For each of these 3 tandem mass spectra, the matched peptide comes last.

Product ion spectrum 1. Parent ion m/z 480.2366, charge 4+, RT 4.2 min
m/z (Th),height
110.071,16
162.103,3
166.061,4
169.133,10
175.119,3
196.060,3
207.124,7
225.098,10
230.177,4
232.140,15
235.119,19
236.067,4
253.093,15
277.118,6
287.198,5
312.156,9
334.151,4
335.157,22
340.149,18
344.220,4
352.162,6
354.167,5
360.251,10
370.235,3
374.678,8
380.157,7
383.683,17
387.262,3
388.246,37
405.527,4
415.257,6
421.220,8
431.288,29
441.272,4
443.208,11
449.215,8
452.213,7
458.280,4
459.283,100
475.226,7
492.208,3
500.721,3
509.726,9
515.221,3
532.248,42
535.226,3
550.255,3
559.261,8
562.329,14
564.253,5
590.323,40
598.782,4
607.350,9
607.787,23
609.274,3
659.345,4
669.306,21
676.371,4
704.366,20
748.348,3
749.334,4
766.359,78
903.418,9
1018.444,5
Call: (tmt)-GTAMNPVDHPHGGGEGR - 99%
Formula: C76[13C]4H125N26[15N]O26S; Explained intensity: 54%; Observed mass: 1916.917 Da; Order taken from the database: G1-N5, G13-E15
Peaks accounted for: y1 = 175.12, y2 = 232.14, y5 = 475.23, y6 = 532.25, y7 = 669.31, y7^2+ = 335.16, y8 = 766.36, y8^2+ = 383.68, y9 = 903.42, y9^2+ = 452.21, y10 = 1018.44, y10^2+ = 509.73, y11^2+ = 559.26, y12^2+ = 607.79, y12^3+ = 405.53, b5 = 704.37, y6-17 = 515.22, y8-18 = 748.35, y8-17 = 749.33, y8-18^2+ = 374.68, y9-18^2+ = 443.21, y10-18^2+ = 500.72, y11-18^2+ = 550.26, y12-18^2+ = 598.78, int HP-28 = 207.12, int DH-28 = 225.10, int HP = 235.12, int DH = 253.09, int PVD = 312.16, int VDH = 352.16, int PVDH = 449.22, int PHGGGE = 535.23, imm. H = 110.07

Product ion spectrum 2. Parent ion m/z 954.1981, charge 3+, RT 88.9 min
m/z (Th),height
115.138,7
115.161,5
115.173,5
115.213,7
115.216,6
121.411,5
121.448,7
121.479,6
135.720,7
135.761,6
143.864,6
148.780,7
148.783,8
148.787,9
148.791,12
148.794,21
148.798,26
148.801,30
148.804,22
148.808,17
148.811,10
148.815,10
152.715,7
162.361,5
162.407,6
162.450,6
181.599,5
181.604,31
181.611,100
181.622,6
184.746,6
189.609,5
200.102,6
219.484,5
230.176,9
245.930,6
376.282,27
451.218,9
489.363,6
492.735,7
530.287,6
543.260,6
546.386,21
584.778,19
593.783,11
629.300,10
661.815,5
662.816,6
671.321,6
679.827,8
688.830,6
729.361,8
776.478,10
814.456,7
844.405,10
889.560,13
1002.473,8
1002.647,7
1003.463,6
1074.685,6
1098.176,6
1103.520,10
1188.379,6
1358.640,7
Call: (tmt)-ANDAAGDGTTTATVLAQAIITEGLK(tmt) - 90%
Formula: C117[13C]8H212N30[15N]2O43; Explained intensity: 18%; Observed mass: 2859.572 Da; Order taken from the database: A1-D3, A4-D7, G8-T9, T11-A18, T21-E22
Peaks accounted for: y1 = 376.28, y2 = 489.36, y3 = 546.39, y5 = 776.48, y6 = 889.56, y7 = 1002.65, b3 = 530.29, b7 = 844.41, b9 = 1002.47, b10 = 1103.52, b13-18 = 1358.64

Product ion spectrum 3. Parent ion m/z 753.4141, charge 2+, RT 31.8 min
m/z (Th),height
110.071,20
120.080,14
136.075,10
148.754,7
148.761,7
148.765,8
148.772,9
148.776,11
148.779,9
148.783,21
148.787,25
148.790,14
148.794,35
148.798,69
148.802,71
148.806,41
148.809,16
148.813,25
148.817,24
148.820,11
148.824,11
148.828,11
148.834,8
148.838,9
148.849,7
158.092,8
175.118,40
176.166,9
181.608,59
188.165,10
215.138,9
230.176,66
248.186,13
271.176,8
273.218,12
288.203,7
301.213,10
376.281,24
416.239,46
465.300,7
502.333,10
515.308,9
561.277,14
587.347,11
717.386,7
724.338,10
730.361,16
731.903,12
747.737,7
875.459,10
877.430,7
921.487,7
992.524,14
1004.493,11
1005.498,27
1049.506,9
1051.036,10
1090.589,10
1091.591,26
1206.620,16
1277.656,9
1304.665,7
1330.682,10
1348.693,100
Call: (tmt)-ADVAMTGEITLR - 90%
Formula: C61[13C]4H113N16[15N]O21S; Explained intensity: 15%; Observed mass: 1504.814 Da; Order taken from the database: A4-M5, T6-G7, I9-T10
Peaks accounted for: y1 = 175.12, y2 = 288.20, y4 = 502.33, y10 = 1090.59, b1 = 301.21, b2 = 416.24, b3 = 515.31, b5 = 717.39, b7 = 875.46, b8 = 1004.49, y1-17 = 158.09, y2-17 = 271.18

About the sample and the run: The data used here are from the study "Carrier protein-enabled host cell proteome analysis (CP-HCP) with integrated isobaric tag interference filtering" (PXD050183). Organism: Escherichia coli. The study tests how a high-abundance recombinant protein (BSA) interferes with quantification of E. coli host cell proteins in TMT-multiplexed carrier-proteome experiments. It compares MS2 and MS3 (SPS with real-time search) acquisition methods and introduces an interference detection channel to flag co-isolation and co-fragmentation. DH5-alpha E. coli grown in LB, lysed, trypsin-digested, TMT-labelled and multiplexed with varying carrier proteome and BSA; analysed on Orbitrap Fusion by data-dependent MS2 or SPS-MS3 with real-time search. The sample: strain: DH5-alpha; material: cell lysate digest; medium: LB broth. Digestion protease: trypsin. MS instrument: Orbitrap Fusion | fragmentation: HCD.